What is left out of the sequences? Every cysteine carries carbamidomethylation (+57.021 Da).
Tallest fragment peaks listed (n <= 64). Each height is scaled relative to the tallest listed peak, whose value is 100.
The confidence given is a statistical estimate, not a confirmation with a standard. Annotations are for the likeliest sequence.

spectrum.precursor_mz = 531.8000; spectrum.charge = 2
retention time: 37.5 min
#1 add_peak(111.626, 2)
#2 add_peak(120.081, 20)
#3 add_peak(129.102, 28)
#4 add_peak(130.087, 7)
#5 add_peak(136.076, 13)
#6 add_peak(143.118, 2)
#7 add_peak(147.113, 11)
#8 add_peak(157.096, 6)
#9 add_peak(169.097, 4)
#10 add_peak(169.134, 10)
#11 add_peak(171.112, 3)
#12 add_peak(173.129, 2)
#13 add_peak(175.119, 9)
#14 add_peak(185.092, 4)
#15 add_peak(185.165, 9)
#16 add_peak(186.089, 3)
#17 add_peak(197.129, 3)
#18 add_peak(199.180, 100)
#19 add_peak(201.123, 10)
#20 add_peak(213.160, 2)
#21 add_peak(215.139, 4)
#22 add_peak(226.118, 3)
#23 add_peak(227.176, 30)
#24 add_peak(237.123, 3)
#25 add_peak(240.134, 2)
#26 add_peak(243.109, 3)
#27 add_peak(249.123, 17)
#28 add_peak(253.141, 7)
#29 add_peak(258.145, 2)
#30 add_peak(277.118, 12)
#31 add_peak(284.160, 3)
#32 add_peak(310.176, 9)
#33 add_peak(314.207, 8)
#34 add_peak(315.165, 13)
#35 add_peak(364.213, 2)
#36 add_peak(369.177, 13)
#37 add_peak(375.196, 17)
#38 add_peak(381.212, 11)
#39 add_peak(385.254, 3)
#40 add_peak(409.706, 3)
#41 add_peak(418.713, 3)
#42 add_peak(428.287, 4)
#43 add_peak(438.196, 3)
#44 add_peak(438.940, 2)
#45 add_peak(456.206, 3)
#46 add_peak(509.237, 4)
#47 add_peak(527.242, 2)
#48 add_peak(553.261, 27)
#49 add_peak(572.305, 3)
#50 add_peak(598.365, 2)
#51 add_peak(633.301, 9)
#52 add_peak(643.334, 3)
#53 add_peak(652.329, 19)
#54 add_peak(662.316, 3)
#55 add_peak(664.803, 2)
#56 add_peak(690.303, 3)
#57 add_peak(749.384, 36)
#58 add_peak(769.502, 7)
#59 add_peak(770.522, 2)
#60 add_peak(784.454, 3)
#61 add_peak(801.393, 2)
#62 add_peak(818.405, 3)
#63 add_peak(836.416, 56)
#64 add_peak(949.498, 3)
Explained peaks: 147.11 (y1), 310.18 (y2), 381.21 (y3), 553.26 (y5), 652.33 (y6), 749.38 (y7), 375.20 (y7(2+)), 836.42 (y8), 418.71 (y8(2+)), 949.50 (y9), 227.18 (b2), 314.21 (b3), 129.10 (y1-H2O), 130.09 (y1-NH3), 818.41 (y8-H2O), 409.71 (y8-H2O(2+)), 199.18 (a2), 157.10 (int(VG)), 169.13 (int(PV-CO)), 173.13 (int(IS-CO)), 185.09 (int(SP)), 197.13 (int(PV)), 201.12 (int(IS)), 284.16 (int(SPV)), 369.18 (int(PVGD)), 136.08 (immonium Y)
Rank 1: IISPVGDAYK
Assignment confidence: 90%
Other candidates: none
Mods: none | Precursor mass error: +9.2 ppm | Share of listed intensity explained: 71% | Cleavages seen: 8 of 9 | Protein's organism: Homo sapiens | Neutral mass: 1061.585 Da | Residues the ladder does not order: G6-D7

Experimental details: The sample was prepared from Homo sapiens. Fragmentation used: HCD.